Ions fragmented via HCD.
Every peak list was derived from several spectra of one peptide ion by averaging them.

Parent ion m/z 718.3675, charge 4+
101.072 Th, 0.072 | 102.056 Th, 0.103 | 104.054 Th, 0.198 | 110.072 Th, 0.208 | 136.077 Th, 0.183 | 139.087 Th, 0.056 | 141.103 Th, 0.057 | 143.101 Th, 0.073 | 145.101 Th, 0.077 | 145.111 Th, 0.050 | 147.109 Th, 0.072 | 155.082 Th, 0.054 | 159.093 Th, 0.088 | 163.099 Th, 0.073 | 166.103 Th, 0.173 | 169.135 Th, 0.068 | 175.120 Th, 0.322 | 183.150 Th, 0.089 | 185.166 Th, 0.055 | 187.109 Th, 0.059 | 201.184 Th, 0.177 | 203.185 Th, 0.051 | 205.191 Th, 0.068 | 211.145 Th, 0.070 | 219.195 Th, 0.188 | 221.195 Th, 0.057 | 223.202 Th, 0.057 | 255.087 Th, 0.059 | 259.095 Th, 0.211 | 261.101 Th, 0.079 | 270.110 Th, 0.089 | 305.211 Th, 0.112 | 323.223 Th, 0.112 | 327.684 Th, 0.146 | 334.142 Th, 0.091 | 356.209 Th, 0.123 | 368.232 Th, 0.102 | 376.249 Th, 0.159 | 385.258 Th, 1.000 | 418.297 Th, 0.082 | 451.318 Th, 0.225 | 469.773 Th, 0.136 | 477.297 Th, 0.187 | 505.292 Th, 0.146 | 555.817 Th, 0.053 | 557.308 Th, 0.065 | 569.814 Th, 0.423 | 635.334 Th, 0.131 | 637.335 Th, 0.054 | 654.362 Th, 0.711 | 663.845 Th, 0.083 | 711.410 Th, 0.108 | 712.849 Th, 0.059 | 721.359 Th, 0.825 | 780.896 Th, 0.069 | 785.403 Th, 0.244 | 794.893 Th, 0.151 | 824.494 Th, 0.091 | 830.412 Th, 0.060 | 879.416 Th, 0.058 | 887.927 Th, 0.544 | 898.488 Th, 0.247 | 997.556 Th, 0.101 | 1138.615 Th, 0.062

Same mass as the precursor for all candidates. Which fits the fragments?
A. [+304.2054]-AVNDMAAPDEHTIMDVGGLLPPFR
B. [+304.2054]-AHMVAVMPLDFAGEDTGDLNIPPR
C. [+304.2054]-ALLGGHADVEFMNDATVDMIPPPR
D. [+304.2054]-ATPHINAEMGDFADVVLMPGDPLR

Choose D, [+304.2054]-ATPHINAEMGDFADVVLMPGDPLR. Totals of matched b and y ions: 2 for A, 3 for B, 6 for C and 23 for D.

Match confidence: 99%
Fragment assignments:
102.056 immonium E
104.054 immonium M
110.072 immonium H
155.082 PG internal
175.120 y1
183.150 PL-CO internal
211.145 PL internal
270.110 PGD internal
305.211 tag ion
327.684 y6 2+
334.142 DFA internal
356.209 b4 2+
368.232 y3-NH3
376.249 b1
385.258 y3
469.773 b6 2+
477.297 b2
505.292 b7 2+
557.308 y5
569.814 b8 2+
635.334 b9 2+
637.335 y6-NH3
654.362 y6
663.845 b10 2+
711.410 b4
712.849 b11-NH3 2+
721.359 b11 2+
785.403 y7
794.893 b12 2+
824.494 b5
830.412 b13 2+
879.416 b14-NH3 2+
887.927 b14 2+
898.488 y8
997.556 y9
1138.615 b8